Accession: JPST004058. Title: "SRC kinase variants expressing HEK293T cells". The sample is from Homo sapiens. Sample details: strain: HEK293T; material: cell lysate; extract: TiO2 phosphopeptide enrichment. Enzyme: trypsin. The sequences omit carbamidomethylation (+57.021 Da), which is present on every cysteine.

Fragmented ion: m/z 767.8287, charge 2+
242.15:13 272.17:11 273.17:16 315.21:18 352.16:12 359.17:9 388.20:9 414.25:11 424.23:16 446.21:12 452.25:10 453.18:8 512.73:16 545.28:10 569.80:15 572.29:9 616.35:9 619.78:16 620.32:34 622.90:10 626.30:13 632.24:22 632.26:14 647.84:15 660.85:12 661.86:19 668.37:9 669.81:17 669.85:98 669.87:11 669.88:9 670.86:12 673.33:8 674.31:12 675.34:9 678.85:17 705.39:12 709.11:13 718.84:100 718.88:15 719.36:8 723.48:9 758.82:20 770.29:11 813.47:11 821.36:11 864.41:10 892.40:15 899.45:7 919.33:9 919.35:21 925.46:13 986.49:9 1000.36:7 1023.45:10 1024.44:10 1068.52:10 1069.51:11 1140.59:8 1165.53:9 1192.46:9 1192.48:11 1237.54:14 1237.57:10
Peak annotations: y2 +PR 272.17; y3 +T(+79.97) 453.18; y7 919.35; y10 +AMA 1192.46; y11²⁺ +A 632.26; b6 545.28; b8 +AG 673.33; b12²⁺ 632.24; y7-H3PO4 821.36; y8-H3PO4 892.40; y9-H3PO4 1023.45; b12-H3PO4 1165.53; prec-H3PO4²⁺ 718.84; prec-H2O²⁺ 758.82; y9-H3PO4+i 1024.44
Interpretation: VTAAAMAGNKS(+79.97)T(+79.97)PR
Conf.: 0.99
Molecular formula: C56H101N19O25P2S; Calculated monoisotopic mass: 1533.6412 Da; Error: +1.1 ppm; Matched intensity: 29%; Bonds covered: 7 of 13; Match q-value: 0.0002; Protein: Nucleoprotein TPR (TPR, P12270); Location: 1681-1694; Measured neutral mass: 1533.643 Da